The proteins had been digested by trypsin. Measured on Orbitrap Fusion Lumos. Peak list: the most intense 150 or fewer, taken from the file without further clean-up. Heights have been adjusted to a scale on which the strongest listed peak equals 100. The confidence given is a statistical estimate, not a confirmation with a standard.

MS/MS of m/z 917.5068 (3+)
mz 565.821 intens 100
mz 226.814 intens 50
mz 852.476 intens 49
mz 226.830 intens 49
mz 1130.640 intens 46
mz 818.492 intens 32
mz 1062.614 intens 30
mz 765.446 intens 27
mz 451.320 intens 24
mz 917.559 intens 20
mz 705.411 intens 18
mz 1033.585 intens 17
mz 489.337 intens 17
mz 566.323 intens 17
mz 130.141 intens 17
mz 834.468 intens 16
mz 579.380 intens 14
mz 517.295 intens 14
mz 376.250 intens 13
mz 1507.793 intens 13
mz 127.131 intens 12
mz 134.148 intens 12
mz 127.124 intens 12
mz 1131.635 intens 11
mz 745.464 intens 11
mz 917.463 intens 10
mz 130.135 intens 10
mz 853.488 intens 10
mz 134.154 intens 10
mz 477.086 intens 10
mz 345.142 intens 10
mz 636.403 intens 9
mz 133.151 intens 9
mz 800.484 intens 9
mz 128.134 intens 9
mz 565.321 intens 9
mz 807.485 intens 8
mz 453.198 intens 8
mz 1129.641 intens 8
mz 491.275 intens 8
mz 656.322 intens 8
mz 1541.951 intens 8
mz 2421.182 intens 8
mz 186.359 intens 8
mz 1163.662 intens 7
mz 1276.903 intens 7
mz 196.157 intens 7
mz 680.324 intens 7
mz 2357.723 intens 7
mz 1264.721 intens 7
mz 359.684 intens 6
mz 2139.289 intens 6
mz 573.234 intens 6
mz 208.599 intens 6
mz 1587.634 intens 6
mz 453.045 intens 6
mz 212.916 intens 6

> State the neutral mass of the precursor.
The value is 2749.499 Da, the product of (m/z − 1.00728) and 3.

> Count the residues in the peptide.
19 residues.

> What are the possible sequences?
(+304.21)-ALFESPLTTQDLPPEEVQK(+304.21)
Match probability: 0.99

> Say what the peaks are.
y7^2 at 565.821; b5 at 852.476; y7 at 1130.640; b7 at 1062.614; b4 at 765.446; y1 at 451.320; y6 at 1033.585; b2 at 489.337; y7^2 13C at 566.323; reporter at 130.141; b5-H2O at 834.468; y2 at 579.380; y6^2 at 517.295; b1 at 376.250; b11 at 1507.793; reporter at 127.131; reporter at 134.148; reporter at 127.124; y7 13C at 1131.635; reporter at 130.135; reporter at 134.154; internal-TQD at 345.142; b3 at 636.403; reporter at 133.151; reporter at 128.134; y4 at 807.485; internal-PPEE at 453.198; internal-PLTTQD at 656.322; b8 at 1163.662; internal-PPEEVQ at 680.324; b9 at 1264.721

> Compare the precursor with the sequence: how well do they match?
Theoretical m/z 917.5084; mass error -1.8 ppm.

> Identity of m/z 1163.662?
That's b8 at m/z 1163.662, in other words the first 8 residues (ALFESPLT), charge 1+.

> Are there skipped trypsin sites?
None were missed.